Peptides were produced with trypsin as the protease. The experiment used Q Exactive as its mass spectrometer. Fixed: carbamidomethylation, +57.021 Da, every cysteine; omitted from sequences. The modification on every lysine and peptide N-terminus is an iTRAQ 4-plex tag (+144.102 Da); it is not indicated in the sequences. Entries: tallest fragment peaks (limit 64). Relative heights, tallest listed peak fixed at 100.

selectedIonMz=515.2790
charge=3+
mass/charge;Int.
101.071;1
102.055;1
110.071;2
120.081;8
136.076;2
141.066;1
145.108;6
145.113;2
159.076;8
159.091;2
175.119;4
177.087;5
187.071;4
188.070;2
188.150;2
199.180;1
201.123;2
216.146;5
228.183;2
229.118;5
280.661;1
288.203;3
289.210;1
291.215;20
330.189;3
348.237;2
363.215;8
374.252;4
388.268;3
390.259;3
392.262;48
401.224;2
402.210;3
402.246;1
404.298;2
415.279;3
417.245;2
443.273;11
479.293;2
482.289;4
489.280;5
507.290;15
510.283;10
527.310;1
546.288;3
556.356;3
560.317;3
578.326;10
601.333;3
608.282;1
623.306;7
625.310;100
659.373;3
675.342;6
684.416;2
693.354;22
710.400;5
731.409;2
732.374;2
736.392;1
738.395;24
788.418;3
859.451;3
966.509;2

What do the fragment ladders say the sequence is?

Charge 3+ and m/z 515.2790 put the neutral mass of the precursor at 1542.815 Da.

y ladder from the C-terminus, baseline water + proton = 19.018:
y1 291.215: +272.197 = K(+144.10)
y2 392.262: +101.047 = T
y3 507.290: +115.028 = D
y4 578.326: +71.036 = A
y5 693.354: +115.028 = D
Going from the last y ion to the whole peptide (MH+): 850.47 = residues not identified by this step

Series: b; read from: N-terminus; start: a proton (1.007):
b1 216.146: +215.139 = A with the terminal +144.10
b2 363.215: +147.069 = F
b3 510.283: +147.068 = F
b4 625.310: +115.027 = D
b5 738.395: +113.085 = L/I
b7 966.509: +228.114 = a gap, perhaps D + L/I, or E + V

Across the two ladders, b 738.395 to the complement of y 693.354: 113.08 = L/I

Matched peptide: AFFDLIDADTK. Calculated mass: 1542.817 Da. The masses do not tell L from I, so that choice is not read from the ladders.

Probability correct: 0.99
Ion assignments:
m/z 120.081: Imm-F
m/z 145.108: whole tag
m/z 159.076: DA-CO internal
m/z 187.071: DA internal
m/z 188.150: a1
m/z 201.123: DL-CO internal
m/z 216.146: b1
m/z 229.118: DL internal
m/z 280.661: y4-H2O 2+
m/z 291.215: y1
m/z 363.215: b2
m/z 374.252: y2-H2O
m/z 392.262: y2
m/z 482.289: a3
m/z 489.280: y3-H2O
m/z 507.290: y3
m/z 510.283: b3
m/z 560.317: y4-H2O
m/z 578.326: y4
m/z 625.310: b4
m/z 675.342: y5-H2O
m/z 693.354: y5
m/z 710.400: a5
m/z 738.395: b5
m/z 966.509: b7